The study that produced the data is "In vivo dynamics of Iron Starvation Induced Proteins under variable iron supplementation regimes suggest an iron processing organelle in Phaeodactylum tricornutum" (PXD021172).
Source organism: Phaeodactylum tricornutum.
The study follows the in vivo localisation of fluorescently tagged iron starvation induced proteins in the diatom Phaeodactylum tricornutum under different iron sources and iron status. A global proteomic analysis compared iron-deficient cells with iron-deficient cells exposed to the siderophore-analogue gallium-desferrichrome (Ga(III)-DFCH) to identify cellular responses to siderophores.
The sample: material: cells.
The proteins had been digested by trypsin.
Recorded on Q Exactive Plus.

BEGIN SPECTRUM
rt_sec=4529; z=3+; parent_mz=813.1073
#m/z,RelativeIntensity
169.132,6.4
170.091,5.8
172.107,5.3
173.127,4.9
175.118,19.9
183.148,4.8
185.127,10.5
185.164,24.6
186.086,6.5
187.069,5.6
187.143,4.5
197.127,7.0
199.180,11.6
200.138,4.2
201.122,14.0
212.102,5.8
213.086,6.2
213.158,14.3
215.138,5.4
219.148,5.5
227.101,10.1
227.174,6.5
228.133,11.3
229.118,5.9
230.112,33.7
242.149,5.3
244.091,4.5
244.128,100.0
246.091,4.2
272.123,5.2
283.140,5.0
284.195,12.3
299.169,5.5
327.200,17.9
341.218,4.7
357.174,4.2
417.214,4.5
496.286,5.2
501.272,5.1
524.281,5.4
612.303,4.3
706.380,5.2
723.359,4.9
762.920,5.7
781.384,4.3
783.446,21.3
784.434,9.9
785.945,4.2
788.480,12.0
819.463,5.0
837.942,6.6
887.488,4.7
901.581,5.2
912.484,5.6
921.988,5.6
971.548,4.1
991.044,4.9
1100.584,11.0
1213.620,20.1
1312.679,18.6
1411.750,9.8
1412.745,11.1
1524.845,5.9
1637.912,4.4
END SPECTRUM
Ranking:
1) VLNMADGVLLVVDSVEGPKPQTR 99%
Modified residues: none | Precursor error: -1.9 ppm | Matched intensity: 33% | Cleavages seen: 11 of 22 | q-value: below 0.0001 | Protein: Tr-type G domain-containing protein (PHATRDRAFT_23444, B7GBQ5) | Taxon: Phaeodactylum tricornutum | Precursor neutral mass: 2436.300 Da
Peak identities: {"a2+": 185.164, "y7+": 783.446, "y11+": 1213.620, "y1+": 175.118, "y12+": 1312.679, "b3+": 327.200, "b2+": 213.158, "y13+ isotope": 1412.745, "y13+": 1411.750, "y14+": 1524.845, "y14++": 762.920, "y8+": 912.484, "y13++": 706.380, "int DGV": 272.123, "y4+": 501.272, "y15++": 819.463, "int ADG": 244.091, "y15+": 1637.912}